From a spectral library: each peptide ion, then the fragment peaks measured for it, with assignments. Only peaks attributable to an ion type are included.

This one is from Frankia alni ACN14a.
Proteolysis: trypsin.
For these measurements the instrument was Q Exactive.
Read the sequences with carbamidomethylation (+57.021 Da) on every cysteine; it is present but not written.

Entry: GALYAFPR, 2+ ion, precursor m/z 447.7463
70.07 -> I=17 Imm-P
86.10 -> I=100 Imm-L/I
101.07 -> I=13 a2
112.09 -> I=4 Imm-R-NH3
120.08 -> I=17 Imm-F
129.07 -> I=8 b2
136.08 -> I=22 Imm-Y
175.12 -> I=25 y1
242.15 -> I=13 b3
255.15 -> I=15 y2-NH3
272.17 -> I=7 y2
419.24 -> I=10 y3
490.28 -> I=38 y4
653.34 -> I=31 y5
Assignment confidence: confident, 99%

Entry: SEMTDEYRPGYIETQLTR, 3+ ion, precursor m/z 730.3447
175.12 -> I=14 y1
189.09 -> I=56 a2
199.07 -> I=3 b2-H2O
205.10 -> I=5 internal-MT-CO
217.08 -> I=78 b2
233.10 -> I=7 internal-MT
330.11 -> I=4 b3-H2O
348.12 -> I=8 b3
389.25 -> I=3 y3
449.17 -> I=3 b4
517.31 -> I=4 y4
564.24 -> I=3 internal-DEYR
589.32 -> I=4 y10^2
618.36 -> I=16 y5
667.36 -> I=11 y11^2
747.40 -> I=14 y6
748.90 -> I=40 y12^2
804.41 -> I=7 y13-H2O^2
804.91 -> I=8 y13-NH3^2
813.42 -> I=41 y13^2
860.49 -> I=6 y7
862.42 -> I=4 y14-NH3^2
870.93 -> I=59 y14^2
912.45 -> I=8 y15-H2O^2
921.46 -> I=100 y15^2
977.97 -> I=9 y16-H2O^2
978.47 -> I=12 y16-NH3^2
986.98 -> I=90 y16^2
1042.49 -> I=3 y17-H2O^2
1177.62 -> I=22 y10
Assignment confidence: confident, 99%

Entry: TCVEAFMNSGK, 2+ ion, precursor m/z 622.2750
120.08 -> I=5 Imm-F
129.10 -> I=8 y1-H2O
133.04 -> I=4 Imm-C(cam)
147.11 -> I=5 y1
201.09 -> I=3 internal-EA
201.12 -> I=4 internal-VE-CO
204.13 -> I=8 y2
229.12 -> I=5 internal-VE
232.11 -> I=19 internal-CV-CO
234.09 -> I=23 a2
244.08 -> I=3 b2-H2O
260.11 -> I=8 internal-CV
262.09 -> I=100 b2
291.17 -> I=17 y3
300.16 -> I=7 internal-VEA
348.15 -> I=7 internal-EAF
361.15 -> I=12 b3
388.18 -> I=10 y4-NH3
389.15 -> I=4 internal-CVE
393.16 -> I=4 internal-FMN
405.21 -> I=29 y4
490.20 -> I=4 b4
519.22 -> I=4 y5-NH3
536.25 -> I=26 y5
666.30 -> I=3 y6-NH3
683.32 -> I=27 y6
754.36 -> I=38 y7
865.39 -> I=10 y8-H2O
883.40 -> I=55 y8
965.44 -> I=3 y9-NH3
982.47 -> I=48 y9
Assignment confidence: confident, 99%

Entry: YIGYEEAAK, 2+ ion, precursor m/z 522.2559
84.08 -> I=2 Imm-K-NH3
86.10 -> I=31 Imm-L/I
129.10 -> I=5 y1-H2O
130.09 -> I=2 y1-NH3
136.08 -> I=100 Imm-Y
147.11 -> I=5 y1
171.11 -> I=2 internal-IG
193.10 -> I=5 internal-GY-CO
218.15 -> I=8 y2
221.09 -> I=5 internal-GY
249.16 -> I=84 a2
259.09 -> I=3 internal-EE
277.15 -> I=8 b2
289.19 -> I=11 y3
293.11 -> I=2 internal-YE
312.12 -> I=2 internal-EEA-H2O
330.13 -> I=4 internal-EEA
334.17 -> I=2 b3
350.14 -> I=4 internal-GYE
400.22 -> I=2 y4-H2O
418.23 -> I=7 y4
422.16 -> I=2 internal-YEE
479.18 -> I=3 internal-GYEE
529.26 -> I=1 y5-H2O
547.28 -> I=5 y5
710.33 -> I=4 y6
767.36 -> I=62 y7
880.44 -> I=6 y8
Assignment confidence: confident, 99%

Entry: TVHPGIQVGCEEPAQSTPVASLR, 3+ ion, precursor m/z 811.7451
169.10 -> I=20 internal-PA
173.13 -> I=6 a2
175.12 -> I=13 y1
200.10 -> I=5 internal-AQ
218.06 -> I=10 internal-GC
241.08 -> I=4 internal-EE-H2O
259.09 -> I=8 internal-EE
288.20 -> I=4 y2
297.16 -> I=33 internal-PAQ
321.70 -> I=11 y6^2
338.18 -> I=18 b3
347.10 -> I=5 internal-GCE
375.23 -> I=9 y3
384.19 -> I=4 internal-PAQS
396.22 -> I=6 internal-PGIQ
419.12 -> I=4 internal-CEE
446.27 -> I=13 y4
470.76 -> I=8 y9-H2O^2
476.14 -> I=5 internal-GCEE
495.29 -> I=6 internal-PGIQV
545.34 -> I=4 y5
555.30 -> I=6 y11-NH3^2
563.81 -> I=35 y11^2
589.78 -> I=5 b11^2
605.34 -> I=11 b6
642.39 -> I=100 y6
702.83 -> I=4 b13^2
733.40 -> I=20 b7
743.44 -> I=29 y7
830.47 -> I=80 y8
889.49 -> I=11 b9
940.51 -> I=5 y9-H2O
941.51 -> I=12 y9-NH3
958.53 -> I=48 y9
1029.57 -> I=24 y10
1049.53 -> I=14 b10
1108.60 -> I=4 y11-H2O
1109.60 -> I=8 y11-NH3
1126.62 -> I=79 y11
1178.56 -> I=19 b11
1279.60 -> I=9 a12
1307.61 -> I=65 b12
Assignment confidence: confident, 99%